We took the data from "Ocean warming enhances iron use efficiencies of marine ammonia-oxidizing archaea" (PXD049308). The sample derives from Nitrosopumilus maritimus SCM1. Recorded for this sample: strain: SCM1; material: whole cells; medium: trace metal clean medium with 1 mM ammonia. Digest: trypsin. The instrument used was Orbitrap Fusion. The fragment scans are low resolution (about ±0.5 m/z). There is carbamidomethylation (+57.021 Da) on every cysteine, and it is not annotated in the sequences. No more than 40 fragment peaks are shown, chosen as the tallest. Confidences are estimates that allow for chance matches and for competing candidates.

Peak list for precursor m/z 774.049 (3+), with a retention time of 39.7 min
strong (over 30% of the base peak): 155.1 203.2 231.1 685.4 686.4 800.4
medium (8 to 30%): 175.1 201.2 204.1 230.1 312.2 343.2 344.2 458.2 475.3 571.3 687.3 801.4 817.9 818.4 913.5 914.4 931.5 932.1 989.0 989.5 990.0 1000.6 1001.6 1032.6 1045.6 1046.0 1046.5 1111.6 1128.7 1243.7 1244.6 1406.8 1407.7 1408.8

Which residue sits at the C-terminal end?
R = arginine.

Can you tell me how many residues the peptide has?
19 residues in total.

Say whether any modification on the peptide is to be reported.
Negative.

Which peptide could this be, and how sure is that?
VMIDNIDLYDQSIDPIYHR (99%)

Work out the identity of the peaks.
685.4  y5+
203.2  a2+
231.1  b2+
800.4  y6+
343.2  y5++
1000.6  y8+
1243.7  y10+
1045.6  y17++
475.3  y3+
1406.8  y11+
989.0  y16++
312.2  y2+
1128.7  y9+
571.3  y4-NH3+
913.5  y7+
1244.6  y10+ M+1
817.9  y13++
458.2  y3-NH3+
175.1  y1+
1001.6  y8+ M+1
931.5  y15++
230.1  b4++

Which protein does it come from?
Phosphate ABC transporter, ATPase subunit (Nmar_0483, A9A193), residues 91 to 109.